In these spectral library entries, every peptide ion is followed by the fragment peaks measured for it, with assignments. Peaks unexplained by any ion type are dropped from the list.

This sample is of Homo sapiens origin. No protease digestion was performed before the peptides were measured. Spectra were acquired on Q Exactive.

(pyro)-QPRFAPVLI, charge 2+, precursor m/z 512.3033
120.08: 14 imm(F)
132.10: 106 y1
245.19: 107 y2
495.23: 14 b4-NH3
555.30: 20 a5
566.27: 14 b5-NH3
583.30: 389 b5
680.35: 52 b6
751.42: 535 a7
779.42: 1000 b7
864.51: 263 a8
892.50: 326 b8
Est. probability: 99%

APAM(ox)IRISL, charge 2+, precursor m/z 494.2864
132.10: 41 y1
141.10: 172 a2
169.10: 140 b2
201.12: 12 y2-H2O
219.13: 33 y2
240.13: 26 b3
316.13: 29 int PAM(ox)
387.17: 20 b4
410.24: 14 y7(2+)
485.28: 14 precursor-H2O(2+)
488.32: 67 y4
585.32: 43 int PAM(ox)IR
601.41: 127 y5
656.35: 38 b6
684.44: 109 y6-CH4SO
698.40: 11 int PAM(ox)IRI
748.44: 201 y6
755.48: 271 y7-CH4SO
769.43: 33 b7
801.46: 13 y7-H2O
819.48: 504 y7
852.53: 310 y8-CH4SO
856.47: 52 b8
898.51: 31 y8-H2O
916.53: 1000 y8
Est. probability: 99%